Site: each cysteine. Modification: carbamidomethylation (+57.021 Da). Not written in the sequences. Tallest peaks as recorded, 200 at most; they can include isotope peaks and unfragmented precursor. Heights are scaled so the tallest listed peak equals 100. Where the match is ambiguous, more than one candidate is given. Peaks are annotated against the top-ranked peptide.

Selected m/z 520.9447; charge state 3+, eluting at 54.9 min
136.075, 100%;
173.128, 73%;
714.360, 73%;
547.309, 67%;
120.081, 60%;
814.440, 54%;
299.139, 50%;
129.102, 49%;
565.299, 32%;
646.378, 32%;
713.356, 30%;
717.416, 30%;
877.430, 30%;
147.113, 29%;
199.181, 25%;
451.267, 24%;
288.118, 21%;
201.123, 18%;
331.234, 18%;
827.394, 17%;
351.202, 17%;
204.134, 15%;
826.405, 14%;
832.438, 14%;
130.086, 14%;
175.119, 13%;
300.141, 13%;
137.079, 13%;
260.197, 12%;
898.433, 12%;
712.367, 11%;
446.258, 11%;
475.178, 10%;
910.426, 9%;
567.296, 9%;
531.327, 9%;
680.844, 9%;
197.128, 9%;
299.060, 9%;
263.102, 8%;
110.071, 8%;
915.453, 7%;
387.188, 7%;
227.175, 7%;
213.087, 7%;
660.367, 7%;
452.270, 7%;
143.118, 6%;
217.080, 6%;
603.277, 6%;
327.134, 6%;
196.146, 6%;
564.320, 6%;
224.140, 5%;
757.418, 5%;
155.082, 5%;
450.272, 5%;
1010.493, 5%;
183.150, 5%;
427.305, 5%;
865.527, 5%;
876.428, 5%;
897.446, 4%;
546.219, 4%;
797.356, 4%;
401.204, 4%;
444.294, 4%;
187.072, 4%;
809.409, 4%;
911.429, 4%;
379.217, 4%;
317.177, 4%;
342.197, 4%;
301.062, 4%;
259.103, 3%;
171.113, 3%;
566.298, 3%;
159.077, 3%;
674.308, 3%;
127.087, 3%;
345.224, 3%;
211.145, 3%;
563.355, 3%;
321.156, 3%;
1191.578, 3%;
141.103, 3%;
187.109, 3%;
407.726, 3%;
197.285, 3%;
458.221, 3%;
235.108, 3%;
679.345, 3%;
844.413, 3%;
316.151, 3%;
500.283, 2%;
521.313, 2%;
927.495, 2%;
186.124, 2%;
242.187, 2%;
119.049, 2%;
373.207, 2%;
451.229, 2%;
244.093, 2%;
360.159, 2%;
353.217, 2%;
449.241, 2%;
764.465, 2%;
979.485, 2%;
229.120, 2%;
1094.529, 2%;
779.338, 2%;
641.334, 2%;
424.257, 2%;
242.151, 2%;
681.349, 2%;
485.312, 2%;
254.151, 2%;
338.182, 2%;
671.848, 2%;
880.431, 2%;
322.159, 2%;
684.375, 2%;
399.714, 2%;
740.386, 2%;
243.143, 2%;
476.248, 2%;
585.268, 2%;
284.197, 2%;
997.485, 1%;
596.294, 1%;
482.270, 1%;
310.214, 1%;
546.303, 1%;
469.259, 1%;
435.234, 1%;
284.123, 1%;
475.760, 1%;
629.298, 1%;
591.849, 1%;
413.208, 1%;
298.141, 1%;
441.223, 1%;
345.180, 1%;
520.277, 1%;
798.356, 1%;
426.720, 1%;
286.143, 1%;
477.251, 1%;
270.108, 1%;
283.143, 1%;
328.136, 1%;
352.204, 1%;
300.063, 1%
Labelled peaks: 147.113 [y1 +K], 260.197 [y2 +L], 331.234 [y3 +A], 446.258 [y4 +D], 547.309 [y5 +T], 646.378 [y6 +V], 717.416 [y7 +A], 832.438 [y8 +D], 1094.529 [y10 +DF], 1191.578 [y11 +P], 596.294 [y11^2], 242.151 [b2 +QL], 844.413 [b7], 915.453 [b8 +A], 129.102 [y1-H2O], 130.086 [y1-NH3], 242.187 [y2-H2O], 814.440 [y8-H2O], 407.726 [y8-H2O^2], 224.140 [b2-H2O], 353.217 [b3-NH3], 450.272 [b4-NH3], 564.320 [b5-H2O], 565.299 [b5-NH3], 712.367 [b6-NH3], 826.405 [b7-H2O], 827.394 [b7-NH3], 897.446 [b8-H2O], 898.433 [b8-NH3], 997.485 [b9-NH3], 270.108 [internal-TDA-H2O], 288.118 [internal-TDA], 298.141 [internal-VTD-H2O], 316.151 [internal-VTD], 387.188 [internal-DAVT], 401.204 [internal-TDAL], 546.219 [internal-PDFDA], 120.081 [imm F], 566.298 [b5-NH3 M+1]
Assignment: QLKPDFDAVTDALK
Probability: 90%
Also possible: none
PTMs: none; Calculated mass: 1559.8195 Da; Mass error: -4.6 ppm; Intensity explained: 41%; Bonds covered: 11 of 13; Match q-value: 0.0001; Protein: Uncharacterized protein (SMACR_03284, A0A8S9A0A7); Location: 70-83; Species: Sordaria macrospora; Order not shown by the fragments: Q1-L2, D5-F6

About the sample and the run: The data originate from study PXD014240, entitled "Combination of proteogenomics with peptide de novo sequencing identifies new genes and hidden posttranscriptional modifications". The sample originates from Sordaria macrospora. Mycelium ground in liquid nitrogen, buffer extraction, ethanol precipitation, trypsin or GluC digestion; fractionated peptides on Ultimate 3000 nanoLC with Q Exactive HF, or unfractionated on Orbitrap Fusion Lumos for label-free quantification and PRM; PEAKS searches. The sample: strain: R19027 (wild type); genotype: wild type; genome: PRJNA391581; material: mycelium; time: 7 days; medium: BMM liquid medium; method: trypsin digestion, pH 8. The protein sample was treated with trypsin for digestion.